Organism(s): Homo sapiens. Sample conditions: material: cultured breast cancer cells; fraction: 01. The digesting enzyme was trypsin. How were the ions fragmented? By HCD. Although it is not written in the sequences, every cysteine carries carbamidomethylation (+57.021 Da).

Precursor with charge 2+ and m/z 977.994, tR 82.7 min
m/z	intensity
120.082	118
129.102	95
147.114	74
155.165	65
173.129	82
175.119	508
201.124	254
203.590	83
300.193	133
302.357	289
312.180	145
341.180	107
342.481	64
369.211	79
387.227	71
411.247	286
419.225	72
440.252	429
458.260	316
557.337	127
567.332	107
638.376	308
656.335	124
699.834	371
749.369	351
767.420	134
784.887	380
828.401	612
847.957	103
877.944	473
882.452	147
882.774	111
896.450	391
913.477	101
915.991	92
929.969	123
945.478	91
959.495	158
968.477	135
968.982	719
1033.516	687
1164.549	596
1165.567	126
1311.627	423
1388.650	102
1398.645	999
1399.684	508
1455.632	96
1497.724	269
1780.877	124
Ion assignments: [(175.119, "y1 +R"), (312.180, "y2 +H"), (411.247, "y3 +V"), (567.332, "y5 +GV"), (638.376, "y6 +A"), (767.420, "y7 +E"), (896.450, "y8 +E"), (1033.516, "y9 +H"), (1164.549, "y10 +M"), (1311.627, "y11 +F"), (1398.645, "y12 +S"), (699.834, "y12++"), (1497.724, "y13 +V"), (749.369, "y13++"), (784.887, "y14++ +A"), (828.401, "y15++ +S"), (877.944, "y16++ +V"), (201.124, "b2 +SL"), (300.193, "b3 +V"), (387.227, "b4 +S"), (458.260, "b5 +A"), (557.337, "b6 +V"), (1388.650, "b13"), (1780.877, "b17"), (369.211, "b4-H2O"), (440.252, "b5-H2O"), (173.129, "a2"), (968.982, "prec-H2O++"), (120.082, "immonium F")]
Candidates, best first:
1) SLVSAVSFMHEEAGVVHR	firm
Molecular formula: C85H135N25O26S
Bond coverage: 15 of 17
From protein: Ribosomal protein S6 kinase alpha-4 (RPS6KA4, O75676)
Protein positions: 512-529
Organism: Homo sapiens
Measured neutral mass: 1953.973 Da